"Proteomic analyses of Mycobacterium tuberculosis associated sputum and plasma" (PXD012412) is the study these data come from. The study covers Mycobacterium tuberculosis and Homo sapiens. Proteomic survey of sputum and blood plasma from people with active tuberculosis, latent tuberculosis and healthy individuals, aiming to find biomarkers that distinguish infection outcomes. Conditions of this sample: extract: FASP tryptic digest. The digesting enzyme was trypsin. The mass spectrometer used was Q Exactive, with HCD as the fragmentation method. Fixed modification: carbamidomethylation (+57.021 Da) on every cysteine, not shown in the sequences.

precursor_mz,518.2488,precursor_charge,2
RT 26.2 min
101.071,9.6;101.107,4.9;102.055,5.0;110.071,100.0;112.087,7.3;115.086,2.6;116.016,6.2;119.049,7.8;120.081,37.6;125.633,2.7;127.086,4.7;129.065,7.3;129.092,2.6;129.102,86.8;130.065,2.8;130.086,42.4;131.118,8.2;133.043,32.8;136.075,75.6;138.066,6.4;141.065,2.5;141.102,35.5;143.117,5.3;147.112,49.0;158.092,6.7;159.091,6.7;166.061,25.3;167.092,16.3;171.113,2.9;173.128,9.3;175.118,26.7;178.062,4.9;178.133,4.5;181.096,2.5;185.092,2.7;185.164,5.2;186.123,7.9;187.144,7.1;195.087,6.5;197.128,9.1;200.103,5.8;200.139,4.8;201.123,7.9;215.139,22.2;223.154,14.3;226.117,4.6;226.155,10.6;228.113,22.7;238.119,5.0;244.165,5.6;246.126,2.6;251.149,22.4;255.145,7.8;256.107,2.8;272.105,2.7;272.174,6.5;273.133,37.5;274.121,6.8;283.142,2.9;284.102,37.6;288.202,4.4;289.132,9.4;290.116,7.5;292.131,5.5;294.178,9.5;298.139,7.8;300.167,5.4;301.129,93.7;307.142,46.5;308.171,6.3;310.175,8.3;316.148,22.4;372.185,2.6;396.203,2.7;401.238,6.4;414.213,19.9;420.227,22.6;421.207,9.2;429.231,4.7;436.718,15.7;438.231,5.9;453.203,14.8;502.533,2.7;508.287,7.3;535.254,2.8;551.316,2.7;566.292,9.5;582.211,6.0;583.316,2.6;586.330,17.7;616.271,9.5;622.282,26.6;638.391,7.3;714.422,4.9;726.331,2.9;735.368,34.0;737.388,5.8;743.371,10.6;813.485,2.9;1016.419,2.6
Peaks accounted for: 101.11: K immonium | 110.07: H immonium | 129.10: y(1)-H2O | 130.09: y(1)-NH3 | 133.04: C(cam) immonium | 136.08: Y immonium | 147.11: y(1) | 173.13: internal LS-CO | 201.12: internal LS | 223.15: internal HL-CO | 246.13: internal LC-CO | 251.15: internal HL | 273.13: a(2) | 274.12: internal LC | 289.13: y(2)-H2O | 290.12: y(2)-NH3 | 298.14: internal LSD-H2O | 301.13: b(2) | 307.14: y(2) | 316.15: internal LSD | 396.20: b(3)-H2O | 414.21: b(3) | 420.23: y(3) | 429.23: internal LSDL | 436.72: y(7)^2+ | 535.25: y(4) | 616.27: b(5) | 622.28: y(5) | 735.37: y(6)
Sequence: YHLSDLCK
Confidence: 99%
Runners-up: none close
Modifications: only the fixed ones
Calculated mass: 1034.4855 Da
Precursor error: -2.4 ppm
Explained intensity: 58%
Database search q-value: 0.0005
Protein's organism: Homo sapiens
Peptide ends: one end was not made by the enzyme